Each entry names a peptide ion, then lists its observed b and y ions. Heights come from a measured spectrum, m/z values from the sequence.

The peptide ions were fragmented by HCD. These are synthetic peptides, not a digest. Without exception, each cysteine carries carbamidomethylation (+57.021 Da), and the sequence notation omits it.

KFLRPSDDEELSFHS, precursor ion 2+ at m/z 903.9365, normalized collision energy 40
243.11 (100) (y2), 959.49 (40) (b8), 844.47 (32) (b7), 545.36 (26) (b4), 1217.58 (23) (b10), 544.77 (15) (b9++), 1088.54 (13) (b9), 609.29 (13) (b10++),
480.25 (8) (b8++), 390.18 (8) (y3), 389.25 (6) (b3), 477.21 (5) (y4), 276.17 (5) (b2)

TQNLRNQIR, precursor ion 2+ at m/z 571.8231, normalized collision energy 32
175.12 (100) (y1), 230.11 (48) (b2), 968.53 (28) (b8), 855.44 (24) (b7), 530.30 (20) (y4), 344.16 (12) (b3), 400.25 (10) (y6++), 416.26 (9) (y3),
457.27 (7) (y7++), 288.20 (6) (y2), 521.30 (6) (y8++), 727.38 (6) (b6), 428.23 (5) (b7++)

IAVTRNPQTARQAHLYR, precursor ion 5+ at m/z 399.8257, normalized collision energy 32
571.31 (100) (y14+++), 558.31 (35) (y9++), 604.33 (23) (y15+++), 451.27 (19) (y3), 175.12 (17) (y1), 338.18 (12) (y2), 447.58 (10) (y11+++), 507.78 (8) (y8++),
622.34 (8) (y10++), 537.63 (8) (y13+++), 670.86 (7) (y11++), 185.13 (5) (b2), 294.67 (4) (y4++), 588.33 (4) (y4), 727.88 (4) (y12++), 472.26 (3) (y7++),
659.36 (2) (y5), 787.42 (2) (y6), 372.54 (1) (y9+++), 330.18 (1) (y5++), 485.59 (1) (y12+++), 607.67 (1) (b16+++), 394.21 (1) (y6++), 941.51 (1) (y16++),
415.23 (1) (y10+++), 226.14 (1) (y3++), 655.39 (1) (b6), 338.86 (1) (y8+++), 526.80 (1) (b10++)

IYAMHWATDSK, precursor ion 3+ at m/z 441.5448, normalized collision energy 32
234.14 (100) (y2), 707.34 (57) (y6), 147.11 (51) (y1), 422.70 (47) (y7++), 521.26 (32) (y5), 605.27 (27) (y10++), 844.39 (24) (y7), 523.74 (20) (y9++),
277.15 (19) (b2), 488.22 (15) (y8++), 450.22 (13) (y4), 975.44 (10) (y8), 175.09 (8) (y3++), 349.17 (5) (y3)

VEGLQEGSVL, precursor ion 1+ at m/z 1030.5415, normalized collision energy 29
527.28 (100) (b5), 286.14 (96) (b3), 656.33 (78) (b6), 399.22 (66) (b4), 800.38 (61) (b8), 632.33 (61) (y6), 713.35 (42) (b7), 899.45 (41) (b9),
229.12 (37) (b2), 504.27 (24) (y5), 231.17 (9) (y2), 802.43 (7) (y8), 745.41 (5) (y7), 931.47 (3) (y9), 375.22 (3) (y4), 318.20 (1) (y3),
132.10 (1) (y1)

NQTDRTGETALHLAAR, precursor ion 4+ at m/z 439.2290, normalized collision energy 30
504.60 (100) (y14+++), 430.28 (59) (y4), 470.92 (42) (y13+++), 284.17 (41) (y5++), 317.19 (34) (y3), 567.34 (34) (y5), 426.76 (26) (y8++), 340.71 (15) (y6++),
376.23 (14) (y7++), 432.58 (13) (y12+++), 547.29 (13) (y15+++), 243.11 (10) (b2), 175.12 (10) (y1), 519.79 (7) (y10++), 680.42 (7) (y6), 246.16 (4) (y2),
570.31 (3) (y11++), 284.84 (3) (y8+++), 751.46 (2) (y7), 479.91 (2) (b13+++), 215.64 (2) (y4++), 852.51 (1) (y8), 705.88 (1) (y13++), 527.27 (1) (b15+++),
344.16 (1) (b3), 358.67 (1) (b6++)

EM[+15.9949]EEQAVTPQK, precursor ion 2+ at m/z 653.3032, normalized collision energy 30
372.22 (100) (y3), 473.27 (69) (y4), 1029.52 (39) (y9), 643.38 (36) (y6), 771.44 (28) (y7), 572.34 (20) (y5), 900.48 (18) (y8), 277.09 (16) (b2),
147.11 (7) (y1), 734.27 (6) (b6), 406.13 (6) (b3), 275.17 (6) (y2), 833.33 (4) (b7), 535.17 (3) (b4), 663.23 (3) (b5), 588.78 (1) (y10++),
934.38 (1) (b8)

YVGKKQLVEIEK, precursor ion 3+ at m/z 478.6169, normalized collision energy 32
586.36 (100) (y10++), 147.11 (63) (y1), 518.28 (46) (y4), 635.89 (43) (y11++), 986.59 (33) (y8), 493.80 (32) (y8++), 276.16 (31) (y2), 858.49 (30) (y7),
730.43 (29) (y6), 617.35 (28) (y5), 263.14 (26) (b2), 389.24 (24) (y3), 557.85 (10) (y9++)

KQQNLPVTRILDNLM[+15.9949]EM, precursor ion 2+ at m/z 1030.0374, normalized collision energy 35
612.35 (100) (b5), 760.93 (73) (b13++), 426.14 (67) (y3), 1447.73 (64) (y12), 703.91 (61) (b12++), 257.16 (56) (b2), 817.47 (54) (b14++), 909.52 (46) (b8),
385.22 (46) (b3), 955.51 (31) (b16++), 1406.81 (30) (b12), 1291.78 (24) (b11), 890.99 (22) (b15++), 499.26 (20) (b4), 150.06 (16) (y1), 1178.70 (14) (b10),
589.85 (13) (b10++), 279.10 (11) (y2)

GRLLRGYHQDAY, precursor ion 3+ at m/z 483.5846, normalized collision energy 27
598.82 (100) (b10++), 634.34 (67) (b11++), 477.28 (44) (b8++), 182.08 (33) (y1), 541.30 (12) (b9++), 253.12 (9) (y2), 408.75 (2) (b7++), 496.20 (2) (y4),
214.13 (1) (b2)

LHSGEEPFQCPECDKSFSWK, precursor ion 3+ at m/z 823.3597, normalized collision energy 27
1109.46 (100) (y18++), 251.15 (79) (b2), 908.40 (31) (y14++), 1283.57 (30) (y10), 642.29 (22) (y10++), 653.29 (16) (b6), 1025.47 (15) (b9), 897.41 (14) (b8),
338.18 (12) (b3), 1065.95 (11) (y17++), 1443.60 (11) (y11), 722.31 (9) (y11++), 147.11 (8) (y1), 782.42 (8) (y6), 1057.48 (8) (y8), 333.19 (7) (y2),
420.22 (7) (y3), 1185.50 (6) (b10), 593.25 (6) (b10++)

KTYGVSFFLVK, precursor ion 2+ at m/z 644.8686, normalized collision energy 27
1160.64 (100) (y10), 1059.59 (83) (y9), 896.52 (40) (y8), 1142.62 (39) (b10), 1043.56 (32) (b9), 147.11 (23) (y1), 740.43 (21) (y6), 246.18 (18) (y2),
930.47 (18) (b8), 549.30 (14) (b5), 230.15 (13) (b2), 393.21 (10) (b3), 839.50 (9) (y7), 359.27 (8) (y3), 522.28 (4) (b9++), 506.33 (4) (y4),
783.40 (4) (b7)

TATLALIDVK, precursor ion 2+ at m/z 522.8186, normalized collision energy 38
173.09 (100) (b2), 246.18 (90) (y2), 658.41 (70) (y6), 361.21 (51) (y3), 147.11 (35) (y1), 474.29 (31) (y4), 587.38 (31) (y5), 274.14 (31) (b3),
872.55 (24) (y8), 771.50 (20) (y7), 943.58 (3) (y9), 458.26 (2) (b5), 387.22 (2) (b4), 386.25 (1) (y7++), 571.34 (1) (b6)

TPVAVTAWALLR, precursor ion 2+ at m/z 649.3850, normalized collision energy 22
830.49 (100) (y7), 468.28 (62) (b5), 1000.59 (57) (y9), 369.21 (53) (b4), 929.56 (50) (y8), 658.40 (44) (y5), 640.37 (41) (b7), 298.18 (41) (b3),
598.86 (39) (y11++), 729.44 (37) (y6), 1099.66 (22) (y10), 199.11 (22) (b2), 569.33 (19) (b6), 472.32 (17) (y4), 288.20 (12) (y2), 550.33 (12) (y10++),
401.29 (10) (y3), 175.12 (9) (y1), 897.48 (6) (b9), 1010.57 (6) (b10), 826.45 (5) (b8), 1123.65 (4) (b11), 465.28 (3) (y8++)